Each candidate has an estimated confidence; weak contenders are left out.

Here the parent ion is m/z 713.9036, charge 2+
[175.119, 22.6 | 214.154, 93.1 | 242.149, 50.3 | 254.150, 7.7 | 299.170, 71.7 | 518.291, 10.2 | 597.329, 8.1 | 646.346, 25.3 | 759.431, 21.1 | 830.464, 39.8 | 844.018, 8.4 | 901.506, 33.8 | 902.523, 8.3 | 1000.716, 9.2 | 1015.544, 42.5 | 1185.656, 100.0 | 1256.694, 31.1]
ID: (+57.02)-LAGLNAAIQTIER
Posterior probability: 0.80
Neutral mass: 1425.793 Da
Matched peaks: y1+ (175.12), a2+ (214.15), b2+ (242.15), b3+ (299.17), y4+ (518.29), b6+ (597.33), y5+ (646.35), y6+ (759.43), y7+ (830.46), y8+ (901.51), y9+ (1015.54), y11+ (1185.66), y12+ (1256.69)

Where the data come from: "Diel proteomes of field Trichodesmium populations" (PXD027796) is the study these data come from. Digestion protease: trypsin. The mass spectrometer used for acquisition was Q Exactive HF.